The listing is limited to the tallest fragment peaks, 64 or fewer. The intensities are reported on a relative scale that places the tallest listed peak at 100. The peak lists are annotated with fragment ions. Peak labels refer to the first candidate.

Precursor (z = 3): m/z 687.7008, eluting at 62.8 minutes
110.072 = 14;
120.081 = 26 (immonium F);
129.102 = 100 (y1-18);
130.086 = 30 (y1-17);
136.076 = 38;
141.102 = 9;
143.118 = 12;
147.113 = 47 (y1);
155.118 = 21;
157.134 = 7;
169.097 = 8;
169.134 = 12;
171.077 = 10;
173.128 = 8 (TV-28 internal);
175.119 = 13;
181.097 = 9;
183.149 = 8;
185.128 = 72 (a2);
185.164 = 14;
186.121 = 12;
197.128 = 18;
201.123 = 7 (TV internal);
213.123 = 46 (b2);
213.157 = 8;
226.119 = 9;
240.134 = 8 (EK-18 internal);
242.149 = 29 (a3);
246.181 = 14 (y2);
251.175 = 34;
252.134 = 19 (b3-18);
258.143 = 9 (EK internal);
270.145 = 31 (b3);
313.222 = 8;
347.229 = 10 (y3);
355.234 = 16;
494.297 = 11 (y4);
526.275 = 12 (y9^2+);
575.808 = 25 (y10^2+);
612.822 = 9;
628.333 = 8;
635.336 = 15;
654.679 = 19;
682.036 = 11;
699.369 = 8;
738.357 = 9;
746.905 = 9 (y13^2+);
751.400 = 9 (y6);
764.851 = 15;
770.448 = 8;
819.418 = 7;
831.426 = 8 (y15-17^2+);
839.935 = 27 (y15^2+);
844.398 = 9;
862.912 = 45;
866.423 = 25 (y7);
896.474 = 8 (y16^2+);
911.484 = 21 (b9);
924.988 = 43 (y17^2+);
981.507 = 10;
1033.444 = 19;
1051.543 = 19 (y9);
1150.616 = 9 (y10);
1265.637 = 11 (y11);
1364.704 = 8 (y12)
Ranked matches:
- (+26)-VSGLGEKVDVGKDQEFTVK (possible)

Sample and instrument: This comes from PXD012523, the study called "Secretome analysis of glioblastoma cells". organism=Homo sapiens. Proteins were digested with trypsin. Measured on Q Exactive (HCD).